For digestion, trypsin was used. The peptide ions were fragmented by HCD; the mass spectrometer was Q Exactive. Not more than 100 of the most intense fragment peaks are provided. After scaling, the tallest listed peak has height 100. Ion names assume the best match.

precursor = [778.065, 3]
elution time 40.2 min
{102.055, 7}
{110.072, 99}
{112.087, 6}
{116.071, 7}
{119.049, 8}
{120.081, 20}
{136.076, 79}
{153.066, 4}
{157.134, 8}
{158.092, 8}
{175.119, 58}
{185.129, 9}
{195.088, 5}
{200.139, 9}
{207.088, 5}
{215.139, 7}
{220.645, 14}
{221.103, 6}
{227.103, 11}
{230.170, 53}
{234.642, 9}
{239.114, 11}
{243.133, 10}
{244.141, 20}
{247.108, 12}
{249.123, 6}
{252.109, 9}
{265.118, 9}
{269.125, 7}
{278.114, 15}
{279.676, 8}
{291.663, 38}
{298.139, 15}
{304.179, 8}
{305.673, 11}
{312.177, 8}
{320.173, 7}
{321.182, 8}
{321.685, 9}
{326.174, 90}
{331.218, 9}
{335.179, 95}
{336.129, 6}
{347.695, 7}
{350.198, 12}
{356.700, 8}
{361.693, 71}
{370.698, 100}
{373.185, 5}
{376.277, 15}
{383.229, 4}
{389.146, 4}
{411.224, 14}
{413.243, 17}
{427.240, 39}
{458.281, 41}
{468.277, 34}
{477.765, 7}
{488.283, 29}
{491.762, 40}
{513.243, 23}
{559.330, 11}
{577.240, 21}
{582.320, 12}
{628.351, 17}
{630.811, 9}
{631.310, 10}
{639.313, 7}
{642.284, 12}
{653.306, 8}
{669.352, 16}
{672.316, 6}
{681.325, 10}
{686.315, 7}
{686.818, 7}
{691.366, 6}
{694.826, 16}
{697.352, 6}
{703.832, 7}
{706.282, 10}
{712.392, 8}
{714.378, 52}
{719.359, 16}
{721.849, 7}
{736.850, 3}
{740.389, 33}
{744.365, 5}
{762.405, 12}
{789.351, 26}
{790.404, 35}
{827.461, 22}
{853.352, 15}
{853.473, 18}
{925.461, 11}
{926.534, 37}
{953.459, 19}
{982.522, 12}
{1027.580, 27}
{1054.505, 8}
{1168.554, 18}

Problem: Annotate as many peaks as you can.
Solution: 175.12 (y1+) | 488.28 (y4+) | 714.38 (y6+) | 827.46 (y7+) | 926.53 (y8+) | 1027.58 (y9+) | 458.28 (b1+) | 559.33 (b2+) | 719.36 (b3+) | 790.40 (b4+) | 953.46 (b5+) | 1054.51 (b6+) | 1168.55 (b7+) | 653.31 (b8++) | 703.83 (b9++) | 158.09 (y1-NH3+) | 697.35 (y6-NH3+) | 694.83 (b9-H2O++) | 744.37 (b10-H2O++) | 691.37 (a3+) | 762.41 (a4+) | 925.46 (a5+) | 298.14 (internal PEA) | 411.22 (internal LPEA) | 102.06 (immonium E) | 110.07 (immonium H) | 112.09 (immonium R-NH3) | 136.08 (immonium Y) | 230.17 (intact tag)

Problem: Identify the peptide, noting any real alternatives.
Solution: [+229.1629]-K[+100.0160]TC[+57.0215]AYTNHTVLPEALER
Conf.: 0.90
Lower-ranked matches: none close

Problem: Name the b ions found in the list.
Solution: b1, b2, b3, b4, b5, b6, b7, b8 and b9.

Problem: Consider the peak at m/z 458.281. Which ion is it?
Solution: The annotation at m/z 458.281 is b1+, which stands for the first residue (K), charge 1+.

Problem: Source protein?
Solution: Glycogen phosphorylase, muscle form (Pygm, Q9WUB3), residues 371 to 387; the same sequence is also encoded elsewhere (other genes: 2).